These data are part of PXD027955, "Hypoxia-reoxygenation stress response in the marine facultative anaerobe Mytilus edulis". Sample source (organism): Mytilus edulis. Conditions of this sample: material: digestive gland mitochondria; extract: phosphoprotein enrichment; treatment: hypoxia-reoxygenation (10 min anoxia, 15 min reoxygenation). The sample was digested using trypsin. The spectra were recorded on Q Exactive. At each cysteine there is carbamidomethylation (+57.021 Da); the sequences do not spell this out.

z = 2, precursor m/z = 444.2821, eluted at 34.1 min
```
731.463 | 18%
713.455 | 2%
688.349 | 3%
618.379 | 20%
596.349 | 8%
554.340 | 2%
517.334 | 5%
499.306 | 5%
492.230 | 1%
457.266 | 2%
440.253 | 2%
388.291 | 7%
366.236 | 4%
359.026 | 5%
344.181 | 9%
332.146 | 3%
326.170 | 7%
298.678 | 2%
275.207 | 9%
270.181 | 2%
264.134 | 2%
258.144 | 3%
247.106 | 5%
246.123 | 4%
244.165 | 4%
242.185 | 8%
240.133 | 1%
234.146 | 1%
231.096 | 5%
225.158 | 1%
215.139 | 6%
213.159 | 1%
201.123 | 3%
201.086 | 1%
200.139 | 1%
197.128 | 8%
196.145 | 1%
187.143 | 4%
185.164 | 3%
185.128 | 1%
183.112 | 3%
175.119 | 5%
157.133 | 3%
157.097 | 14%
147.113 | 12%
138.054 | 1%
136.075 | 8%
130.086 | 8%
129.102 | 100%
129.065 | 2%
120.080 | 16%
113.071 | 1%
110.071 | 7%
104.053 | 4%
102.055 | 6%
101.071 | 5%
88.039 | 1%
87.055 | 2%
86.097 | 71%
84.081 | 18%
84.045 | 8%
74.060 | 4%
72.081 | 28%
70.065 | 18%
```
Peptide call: GVLTELKK, firm
Modifications: none
Chemical formula: C40H74N10O12
Monoisotopic mass: 886.5488 Da
Share of listed intensity explained: 74%
Bonds covered: 6 of 7
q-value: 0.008
Protein match: phosphoenolpyruvate carboxykinase (GTP) (MEDL_62370, A0A8S3UYT5)
Location: 85-92
Species: Mytilus edulis
Observed mass: 886.550 Da
Residues whose order the peaks leave open: G1-V2
Peak assignments:
| m/z | ion |
|---|---|
| 72.081 | imm. V |
| 74.060 | imm. T |
| 84.045 | imm. E-H2O |
| 84.081 | imm. K-NH3 |
| 86.097 | imm. L/I |
| 102.055 | imm. E |
| 129.102 | a2+ |
| 130.086 | y1-NH3+ |
| 147.113 | y1+ |
| 157.097 | b2+ |
| 185.164 | int(VL-CO) |
| 187.143 | int(LT-CO) |
| 197.128 | int(LT-H2O) |
| 213.159 | int(VL) |
| 215.139 | int(LT) |
| 231.096 | int(TE) |
| 242.185 | a3+ |
| 270.181 | b3+ |
| 275.207 | y2+ |
| 326.170 | int(LTE-H2O) |
| 344.181 | int(LTE) |
| 366.236 | y6++ |
| 388.291 | y3+ |
| 457.266 | int(LTEL) |
| 517.334 | y4+ |
| 618.379 | y5+ |
| 713.455 | y6-H2O+ |
| 731.463 | y6+ |